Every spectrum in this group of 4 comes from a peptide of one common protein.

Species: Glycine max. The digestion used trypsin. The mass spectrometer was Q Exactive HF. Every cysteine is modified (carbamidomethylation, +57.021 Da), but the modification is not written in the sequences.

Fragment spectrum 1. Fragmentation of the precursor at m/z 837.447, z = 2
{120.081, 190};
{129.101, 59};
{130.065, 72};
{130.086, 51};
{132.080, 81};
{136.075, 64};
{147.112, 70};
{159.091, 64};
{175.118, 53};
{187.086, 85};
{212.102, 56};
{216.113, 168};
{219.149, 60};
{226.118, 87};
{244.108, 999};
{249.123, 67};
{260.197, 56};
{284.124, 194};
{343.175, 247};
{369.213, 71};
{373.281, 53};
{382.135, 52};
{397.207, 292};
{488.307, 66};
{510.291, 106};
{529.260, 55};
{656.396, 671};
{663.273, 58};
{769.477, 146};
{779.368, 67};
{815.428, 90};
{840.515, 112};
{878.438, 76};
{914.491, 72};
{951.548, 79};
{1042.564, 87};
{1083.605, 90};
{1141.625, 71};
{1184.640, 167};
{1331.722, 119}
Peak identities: [(147.112, "y_1 +K"), (260.197, "y_2 +I"), (373.281, "y_3 +L"), (488.307, "y_4 +D"), (656.396, "y_6 +PA"), (769.477, "y_7 +L"), (840.515, "y_8 +A"), (1083.605, "y_10 +DQ"), (1184.640, "y_11 +T"), (1331.722, "y_12 +F"), (244.108, "b_2 +GW"), (343.175, "b_3 +V"), (129.101, "y_1-H2O"), (130.086, "y_1-NH3"), (951.548, "y_9-NH3"), (216.113, "a_2"), (249.123, "internal FT"), (284.124, "internal PAD"), (397.207, "internal LPAD"), (510.291, "internal PADLI"), (120.081, "Imm-F"), (159.091, "Imm-W")]
Candidate: GWVFTDQALPADLIK - 99%

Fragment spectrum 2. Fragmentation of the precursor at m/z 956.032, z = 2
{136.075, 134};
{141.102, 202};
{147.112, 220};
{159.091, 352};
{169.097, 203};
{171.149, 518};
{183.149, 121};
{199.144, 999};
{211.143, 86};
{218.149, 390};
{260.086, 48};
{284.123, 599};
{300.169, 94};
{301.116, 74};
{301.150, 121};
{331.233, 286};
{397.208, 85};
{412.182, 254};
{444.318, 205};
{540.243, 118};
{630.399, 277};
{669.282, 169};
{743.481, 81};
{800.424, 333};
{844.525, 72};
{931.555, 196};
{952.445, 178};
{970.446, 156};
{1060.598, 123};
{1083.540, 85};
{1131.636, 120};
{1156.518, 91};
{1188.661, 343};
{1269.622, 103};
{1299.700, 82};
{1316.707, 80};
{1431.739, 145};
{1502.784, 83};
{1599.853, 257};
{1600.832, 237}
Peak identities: [(147.112, "y_1 +K"), (218.149, "y_2 +A"), (331.233, "y_3 +I"), (444.318, "y_4 +L"), (630.399, "y_5 +W"), (743.481, "y_6 +I"), (844.525, "y_7 +T"), (931.555, "y_8 +S"), (1060.598, "y_9 +E"), (1131.636, "y_10 +A"), (1188.661, "y_11 +G"), (1316.707, "y_12 +Q"), (1431.739, "y_13 +D"), (1502.784, "y_14 +A"), (800.424, "y_15++ +P"), (199.144, "b_2 +VV"), (1299.700, "y_12-NH3"), (171.149, "a_2"), (141.102, "internal PA-CO"), (169.097, "internal PA"), (183.149, "internal LP-CO"), (211.143, "internal LP"), (284.123, "internal PAD"), (300.169, "internal IW"), (301.116, "internal DQG"), (397.208, "internal LPAD"), (412.182, "internal PADQ"), (540.243, "internal PADQGA"), (159.091, "Imm-W")]
Candidate: VVLPADQGAESTIWLIAK - 99%

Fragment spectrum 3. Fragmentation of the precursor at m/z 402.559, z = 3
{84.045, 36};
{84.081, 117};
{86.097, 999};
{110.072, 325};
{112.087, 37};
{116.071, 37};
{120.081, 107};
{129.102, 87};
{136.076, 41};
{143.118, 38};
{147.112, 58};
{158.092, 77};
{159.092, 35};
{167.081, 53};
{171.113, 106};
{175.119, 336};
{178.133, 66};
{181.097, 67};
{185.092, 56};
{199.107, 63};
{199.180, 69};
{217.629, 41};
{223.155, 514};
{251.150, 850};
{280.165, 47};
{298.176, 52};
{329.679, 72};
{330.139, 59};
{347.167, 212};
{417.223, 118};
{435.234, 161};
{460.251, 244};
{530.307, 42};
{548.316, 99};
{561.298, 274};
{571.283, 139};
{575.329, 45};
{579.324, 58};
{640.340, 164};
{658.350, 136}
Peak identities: [(175.119, "y_1 +R"), (347.167, "y_3 +GD"), (460.251, "y_4 +L"), (561.298, "y_5 +T"), (658.350, "y_6 +P"), (329.679, "y_6++"), (251.150, "b_2 +HL"), (435.234, "b_4 +PS"), (548.316, "b_5 +L"), (158.092, "y_1-NH3"), (330.139, "y_3-NH3"), (640.340, "y_6-H2O"), (417.223, "b_4-H2O"), (530.307, "b_5-H2O"), (223.155, "a_2"), (143.118, "internal LG-CO"), (167.081, "internal PS-H2O"), (171.113, "internal LG"), (181.097, "internal PT-H2O"), (185.092, "internal PS"), (199.107, "internal PT"), (280.165, "internal LPS-H2O"), (298.176, "internal LPS"), (86.097, "Imm-L/I"), (110.072, "Imm-H"), (112.087, "Imm-R-NH3")]
Candidate: HLPSLPTLGDR - 99%

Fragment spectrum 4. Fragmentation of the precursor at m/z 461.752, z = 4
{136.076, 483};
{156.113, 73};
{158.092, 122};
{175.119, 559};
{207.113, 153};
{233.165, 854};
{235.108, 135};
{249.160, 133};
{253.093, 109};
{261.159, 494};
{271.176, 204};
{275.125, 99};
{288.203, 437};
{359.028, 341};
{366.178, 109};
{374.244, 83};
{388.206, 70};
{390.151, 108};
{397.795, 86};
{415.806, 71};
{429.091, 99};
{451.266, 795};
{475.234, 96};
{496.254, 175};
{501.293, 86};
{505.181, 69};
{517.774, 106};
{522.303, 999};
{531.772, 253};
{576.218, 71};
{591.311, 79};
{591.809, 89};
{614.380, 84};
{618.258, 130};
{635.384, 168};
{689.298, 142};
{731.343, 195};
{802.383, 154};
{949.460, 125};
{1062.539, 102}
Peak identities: [(175.119, "y_1 +R"), (288.203, "y_2 +L"), (451.266, "y_3 +Y"), (522.303, "y_4 +A"), (635.384, "y_5 +I"), (261.159, "b_2 +LF"), (374.244, "b_3 +I"), (496.254, "b_8++"), (1062.539, "b_9 +A"), (531.772, "b_9++"), (158.092, "y_1-NH3"), (271.176, "y_2-NH3"), (233.165, "a_2"), (207.113, "internal AY-CO"), (235.108, "internal AY"), (253.093, "internal DH"), (275.125, "internal HH"), (366.178, "internal LDH"), (390.151, "internal DHH"), (505.181, "internal DHHD"), (136.076, "Imm-Y")]
Candidate: LFILDHHDAFIAYLR - 99%

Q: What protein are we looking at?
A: Lipoxygenase (LOX9, I1KH67).

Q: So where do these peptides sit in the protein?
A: HLPSLPTLGDR (95-105), LFILDHHDAFIAYLR (431-445), VVLPADQGAESTIWLIAK (493-510), GWVFTDQALPADLIK (600-614).

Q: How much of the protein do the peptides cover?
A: 59 of its 865 residues (7%).